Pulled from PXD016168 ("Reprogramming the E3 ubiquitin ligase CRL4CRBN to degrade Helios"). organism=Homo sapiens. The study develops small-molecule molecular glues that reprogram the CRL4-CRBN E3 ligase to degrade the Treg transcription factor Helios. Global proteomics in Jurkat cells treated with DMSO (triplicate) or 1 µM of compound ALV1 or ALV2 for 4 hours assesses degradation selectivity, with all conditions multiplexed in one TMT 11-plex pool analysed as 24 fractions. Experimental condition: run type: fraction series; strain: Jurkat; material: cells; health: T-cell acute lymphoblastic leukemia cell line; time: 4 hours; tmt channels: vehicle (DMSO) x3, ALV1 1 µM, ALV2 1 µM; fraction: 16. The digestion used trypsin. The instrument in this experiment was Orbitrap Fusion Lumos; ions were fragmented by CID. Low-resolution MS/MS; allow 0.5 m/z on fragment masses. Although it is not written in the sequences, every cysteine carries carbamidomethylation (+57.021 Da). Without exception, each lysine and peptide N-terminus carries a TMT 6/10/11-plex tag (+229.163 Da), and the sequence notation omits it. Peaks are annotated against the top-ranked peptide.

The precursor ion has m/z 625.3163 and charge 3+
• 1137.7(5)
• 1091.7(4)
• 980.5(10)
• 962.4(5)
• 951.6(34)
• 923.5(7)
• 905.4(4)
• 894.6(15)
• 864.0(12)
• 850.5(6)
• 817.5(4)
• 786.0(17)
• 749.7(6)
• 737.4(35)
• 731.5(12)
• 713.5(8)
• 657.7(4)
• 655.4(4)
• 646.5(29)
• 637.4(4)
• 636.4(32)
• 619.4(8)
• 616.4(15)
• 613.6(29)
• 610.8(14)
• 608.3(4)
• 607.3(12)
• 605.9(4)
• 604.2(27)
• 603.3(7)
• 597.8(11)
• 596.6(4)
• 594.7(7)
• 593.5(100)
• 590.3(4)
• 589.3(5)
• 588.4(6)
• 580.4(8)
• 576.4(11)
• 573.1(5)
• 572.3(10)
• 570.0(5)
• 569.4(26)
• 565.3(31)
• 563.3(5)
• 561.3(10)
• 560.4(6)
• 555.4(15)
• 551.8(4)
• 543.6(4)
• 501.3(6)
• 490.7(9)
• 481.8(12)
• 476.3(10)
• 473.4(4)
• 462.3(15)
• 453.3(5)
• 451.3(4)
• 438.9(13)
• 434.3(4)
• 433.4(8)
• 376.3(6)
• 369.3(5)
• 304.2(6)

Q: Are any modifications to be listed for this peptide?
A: Yes - oxidation on M12.

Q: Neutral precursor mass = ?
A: Subtract 1.00728 from the m/z and multiply the result by 3: 1872.927 Da.

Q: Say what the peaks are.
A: 304.2 y2; 369.3 y6(2+); 451.3 y3; 462.3 y7(2+); 476.3 b7(2+); 481.8 y8-H2O(2+); 490.7 y8(2+); 543.6 b3; 560.4 b8-H2O(2+); 565.3 y4; 569.4 b8(2+); 572.3 y9(2+); 636.4 y5; 637.4 y5 M+1; 646.5 b10-H2O(2+); 655.4 b10(2+); 713.5 b5-H2O; 731.5 b5; 737.4 y6; 786.0 b12(2+); 850.5 b13(2+); 894.6 b6; 923.5 y7; 951.6 b7; 962.4 y8-H2O; 980.5 y8; 1137.7 b8

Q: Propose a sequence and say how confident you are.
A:
1) IVTSTYGWTANM(ox)ER (confident, 99%)

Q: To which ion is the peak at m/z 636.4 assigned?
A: m/z 636.4 corresponds to y5, i.e. the last 5 residues (ANMER), charge 1+.

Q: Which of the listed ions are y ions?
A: y2, y3, y4, y5, y6, y7, y8 and y9.